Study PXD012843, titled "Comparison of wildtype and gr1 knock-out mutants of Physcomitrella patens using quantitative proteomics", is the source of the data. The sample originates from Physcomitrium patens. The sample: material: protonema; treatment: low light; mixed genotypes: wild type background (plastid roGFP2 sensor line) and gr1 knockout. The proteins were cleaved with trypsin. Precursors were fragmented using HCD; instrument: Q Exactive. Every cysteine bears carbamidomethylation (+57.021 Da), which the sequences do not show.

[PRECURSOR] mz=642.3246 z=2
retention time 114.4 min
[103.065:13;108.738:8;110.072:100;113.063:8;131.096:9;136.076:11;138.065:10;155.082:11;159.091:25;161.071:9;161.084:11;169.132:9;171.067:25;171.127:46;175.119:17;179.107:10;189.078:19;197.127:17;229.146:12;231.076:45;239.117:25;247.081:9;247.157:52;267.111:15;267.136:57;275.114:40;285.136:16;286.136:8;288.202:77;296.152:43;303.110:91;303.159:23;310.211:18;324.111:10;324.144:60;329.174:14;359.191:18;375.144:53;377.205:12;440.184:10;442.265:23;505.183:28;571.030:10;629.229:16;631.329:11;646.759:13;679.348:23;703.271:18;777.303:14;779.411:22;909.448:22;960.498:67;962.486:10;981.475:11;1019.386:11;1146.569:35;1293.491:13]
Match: HWSEIVEDIR (confidence 99%)
Modifications: none
Molecular formula: C57H86N16O18
Theoretical neutral mass: 1282.6306 Da
Intensity explained: 31%
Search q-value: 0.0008
Neutral mass: 1282.635 Da
Stretches of unproven order: S3-I5, V6-D8
Fragment matches:
* 110.07 = immonium H
* 159.09 = immonium W
* 175.12 = y1
* 288.20 = y2
* 296.15 = a2
* 324.14 = b2
* 631.33 = y5
* 960.50 = y8
* 1146.57 = y9